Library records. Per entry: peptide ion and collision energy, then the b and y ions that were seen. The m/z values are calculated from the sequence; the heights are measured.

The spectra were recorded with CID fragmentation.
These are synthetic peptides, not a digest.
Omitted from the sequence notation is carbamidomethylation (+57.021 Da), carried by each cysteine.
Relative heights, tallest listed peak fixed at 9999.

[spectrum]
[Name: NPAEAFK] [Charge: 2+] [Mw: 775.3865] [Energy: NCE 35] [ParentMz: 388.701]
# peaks
147.113 <300> = y1
212.103 <900> = b2
283.140 <400> = b3
294.181 <600> = y2
331.679 <9999> = y6²⁺
365.218 <700> = y3
412.183 <200> = b4
483.220 <200> = b5
494.261 <900> = y4
565.298 <2300> = y5
630.288 <200> = b6
662.351 <700> = y6

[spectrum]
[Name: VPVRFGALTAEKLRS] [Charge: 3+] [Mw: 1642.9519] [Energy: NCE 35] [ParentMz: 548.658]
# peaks
197.128 <364> = b2
252.169 <546> = y4²⁺
262.151 <546> = y2
316.690 <364> = y5²⁺
352.208 <1818> = y6²⁺
364.216 <364> = b7²⁺
375.235 <3275> = y3
402.732 <4000> = y7²⁺
420.758 <728> = b8²⁺
452.298 <364> = b4
459.274 <1091> = y8²⁺
471.282 <909> = b9²⁺
494.793 <728> = y9²⁺
503.330 <4547> = y4
506.801 <728> = b10²⁺
523.304 <546> = y10²⁺
571.322 <364> = b11²⁺
596.838 <364> = y11²⁺
599.366 <182> = b5
632.373 <5093> = y5
635.369 <546> = b12²⁺
656.388 <364> = b6
674.888 <728> = y12²⁺
691.911 <728> = b13²⁺
703.410 <5275> = y6
724.423 <2182> = y13²⁺
727.425 <2546> = b7
769.962 <546> = b14²⁺
772.949 <9999> = y14²⁺
804.457 <3636> = y7
840.509 <3275> = b8
917.541 <182> = y8
941.557 <909> = b9
1012.594 <546> = b10
1141.636 <909> = b11

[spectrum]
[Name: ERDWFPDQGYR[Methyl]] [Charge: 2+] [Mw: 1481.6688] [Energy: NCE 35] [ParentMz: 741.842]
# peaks
286.151 <300> = b2
326.656 <200> = y5²⁺
352.198 <200> = y2
367.666 <500> = b5²⁺
375.182 <400> = y6²⁺
401.178 <2099> = b3
409.219 <300> = y3
473.706 <400> = b7²⁺
537.278 <8798> = y4
541.756 <300> = y8²⁺
587.257 <400> = b4
599.270 <300> = y9²⁺
647.778 <300> = b10²⁺
652.305 <800> = y5
677.320 <6801> = y10²⁺
734.326 <1700> = b5
749.358 <1600> = y6
831.378 <200> = b6
896.426 <800> = y7
946.405 <9999> = b7
1074.464 <400> = b8
1082.505 <3200> = y8
1131.485 <300> = b9
1197.532 <1500> = y9
1294.549 <2300> = b10